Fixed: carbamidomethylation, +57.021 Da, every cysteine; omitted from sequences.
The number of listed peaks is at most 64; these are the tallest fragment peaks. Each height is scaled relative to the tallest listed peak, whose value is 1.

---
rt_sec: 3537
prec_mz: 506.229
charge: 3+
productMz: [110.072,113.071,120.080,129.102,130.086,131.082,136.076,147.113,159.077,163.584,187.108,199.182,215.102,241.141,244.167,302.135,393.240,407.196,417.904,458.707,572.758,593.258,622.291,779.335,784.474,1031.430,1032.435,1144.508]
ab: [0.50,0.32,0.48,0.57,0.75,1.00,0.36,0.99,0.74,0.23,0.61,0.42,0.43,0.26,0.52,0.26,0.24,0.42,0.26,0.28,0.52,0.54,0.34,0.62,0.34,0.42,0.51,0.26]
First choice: ASDVLDHWADMEK, probability 99%
Modified residues: none; Matched intensity: 74%; Bond coverage: 9 of 12; Precursor neutral mass: 1515.665 Da; Cleavage: one end was not made by the enzyme; Order taken from the database: A1-S2, A9-D10, M11-E12
Explained peaks: {"110.072": "imm. H", "129.102": "y1-H2O", "130.086": "y1-NH3", "131.082": "a2", "147.113": "y1", "159.077": "b2", "187.108": "internal-DV-CO", "215.102": "internal-DV", "302.135": "internal-SDV", "407.196": "y3", "458.707": "y7++", "572.758": "y9++", "593.258": "y5", "622.291": "y10++", "779.335": "y6", "1031.430": "y8", "1032.435": "y8 iso1", "1144.508": "y9"}

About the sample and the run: The biological material was derived from Homo sapiens. Kidney biopsies from children and adults with idiopathic nephrotic syndrome, classified as minimal change disease or focal segmental glomerulosclerosis across three age groups, were laser-microdissected into glomeruli and tubulointerstitium and analysed by label-free proteomics. The aim was to find proteomic patterns related to histological pattern and age. The proteins underwent trypsin digestion. Instrument = Orbitrap Exploris 480; fragmentation = HCD.